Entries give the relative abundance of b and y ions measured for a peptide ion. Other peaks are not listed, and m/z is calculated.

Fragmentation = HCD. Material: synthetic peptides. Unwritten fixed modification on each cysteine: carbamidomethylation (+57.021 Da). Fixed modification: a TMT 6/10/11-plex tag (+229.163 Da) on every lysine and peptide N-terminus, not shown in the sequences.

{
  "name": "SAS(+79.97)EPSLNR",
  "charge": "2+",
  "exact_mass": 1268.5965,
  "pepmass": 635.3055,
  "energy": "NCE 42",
  "peaks": {"175.119": [17, "y1"],"289.162": [3, "y2"],"317.202": [9, "b1"],"388.239": [5, "b2"],"402.246": [2, "y3"],"586.331": [100, "y5"],"715.373": [3, "y6"]}
}

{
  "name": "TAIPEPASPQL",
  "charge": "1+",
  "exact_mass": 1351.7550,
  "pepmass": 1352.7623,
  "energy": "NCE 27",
  "peaks": {"331.218": [4, "b1"],"357.213": [18, "y3"],"402.255": [18, "b2"],"444.245": [5, "y4"],"515.339": [100, "b3"],"612.335": [39, "y6"],"741.434": [63, "b5"],"838.430": [86, "y8"],"909.524": [21, "b7"],"951.515": [8, "y9"],"996.556": [50, "b8"],"1022.552": [4, "y10"],"1221.668": [8, "b10"]}
}

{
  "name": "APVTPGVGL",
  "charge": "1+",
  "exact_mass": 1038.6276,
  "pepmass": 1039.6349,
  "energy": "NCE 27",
  "peaks": {"301.207": [28, "b1"],"398.260": [3, "b2"],"442.266": [41, "y5"],"497.328": [26, "b3"],"543.314": [12, "y6"],"598.376": [100, "b4"],"739.435": [35, "y8"],"752.450": [7, "b6"],"851.519": [28, "b7"],"908.540": [6, "b8"]}
}

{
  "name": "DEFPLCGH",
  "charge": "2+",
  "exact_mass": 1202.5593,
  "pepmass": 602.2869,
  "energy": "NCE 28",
  "peaks": {"156.077": [100, "y1"],"213.098": [64, "y2"],"345.197": [9, "b1"],"373.129": [45, "y3"],"474.240": [24, "b2"],"486.213": [4, "y4"],"583.266": [25, "y5"],"621.308": [87, "b3"],"718.361": [16, "b4"],"730.334": [5, "y6"],"831.445": [59, "b5"],"859.377": [2, "y7"],"991.476": [37, "b6"],"1048.497": [54, "b7"]}
}

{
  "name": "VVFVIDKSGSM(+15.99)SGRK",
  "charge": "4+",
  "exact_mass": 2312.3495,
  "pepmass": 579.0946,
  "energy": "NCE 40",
  "peaks": {"266.692": [4, "y2(2+)"],"295.203": [46, "y3(2+)"],"329.239": [100, "b1"],"338.719": [27, "y4(2+)"],"376.276": [88, "y1"],"428.307": [79, "b2"],"471.275": [21, "y9(3+)"],"484.263": [2, "y7(2+)"],"527.779": [4, "y8(2+)"],"575.375": [100, "b3"],"629.357": [9, "y13(3+)"],"630.410": [18, "b7(2+)"],"662.380": [15, "y14(3+)"],"673.926": [10, "b8(2+)"],"674.444": [85, "b4"],"676.430": [9, "y4"],"702.437": [19, "b9(2+)"],"745.953": [15, "b10(2+)"],"787.528": [12, "b5"],"869.998": [5, "y12(2+)"],"902.555": [38, "b6"],"969.548": [22, "b14(2+)"]}
}

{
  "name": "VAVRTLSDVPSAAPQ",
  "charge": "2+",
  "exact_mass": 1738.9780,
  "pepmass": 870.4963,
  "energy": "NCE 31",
  "peaks": {"147.076": [9, "y1"],"244.129": [100, "y2"],"315.166": [9, "y3"],"329.239": [2, "b1"],"536.322": [15, "b8(2+)"],"570.288": [6, "y6"],"585.856": [5, "b9(2+)"],"634.382": [2, "b10(2+)"],"669.357": [2, "y7"],"677.898": [6, "b11(2+)"],"713.417": [19, "b12(2+)"],"748.935": [37, "b13(2+)"],"797.462": [2, "b14(2+)"],"1071.636": [9, "b8"],"1170.704": [5, "b9"],"1425.826": [3, "b12"],"1496.863": [11, "b13"]}
}

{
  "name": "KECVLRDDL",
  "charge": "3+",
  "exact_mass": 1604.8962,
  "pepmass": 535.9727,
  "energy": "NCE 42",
  "peaks": {"132.102": [20, "y1"],"247.129": [7, "y2"],"294.218": [21, "b1(2+)"],"358.739": [37, "b2(2+)"],"362.156": [4, "y3"],"438.754": [100, "b3(2+)"],"488.289": [99, "b4(2+)"],"518.257": [18, "y4"],"544.831": [51, "b5(2+)"],"631.341": [16, "y5"],"730.409": [10, "y6"],"890.440": [9, "y7"],"1019.483": [12, "y8"]}
}